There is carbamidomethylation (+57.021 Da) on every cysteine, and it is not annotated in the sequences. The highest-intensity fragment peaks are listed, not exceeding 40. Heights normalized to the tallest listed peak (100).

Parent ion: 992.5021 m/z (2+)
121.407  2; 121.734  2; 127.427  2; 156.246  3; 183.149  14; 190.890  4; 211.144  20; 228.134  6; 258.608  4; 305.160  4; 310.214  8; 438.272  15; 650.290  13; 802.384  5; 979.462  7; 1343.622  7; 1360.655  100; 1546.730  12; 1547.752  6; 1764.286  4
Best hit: PIVQWPNGITIDQMSER [fairly confident, 90%]
Mods: none | Elemental formula: C87H138N24O27S | Calculated mass: 1982.9884 Da | Precursor mass error: +0.6 ppm | Matched intensity: 85% | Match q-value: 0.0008 | Observed mass: 1982.990 Da
Annotated peaks: 183.149 a2, 211.144 b2, 228.134 VQ internal, 310.214 b3, 438.272 b4, 650.290 y5, 979.462 y8, 1343.622 y12-NH3, 1360.655 y12, 1546.730 y13

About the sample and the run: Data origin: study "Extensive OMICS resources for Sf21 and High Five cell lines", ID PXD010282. The study covers Spodoptera frugiperda and Trichoplusia ni. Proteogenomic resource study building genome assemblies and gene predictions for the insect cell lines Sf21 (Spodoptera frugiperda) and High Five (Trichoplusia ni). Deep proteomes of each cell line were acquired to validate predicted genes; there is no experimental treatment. Sample details: strain: High Five; material: cells; extract: tryptic peptides, high pH reversed-phase prefractionated; method: MaxQuant Andromeda peak list, HCD FTMS. Peptides were generated by digestion with trypsin. Fragment peaks have been charge-reduced to 1+ wherever their charge could be determined.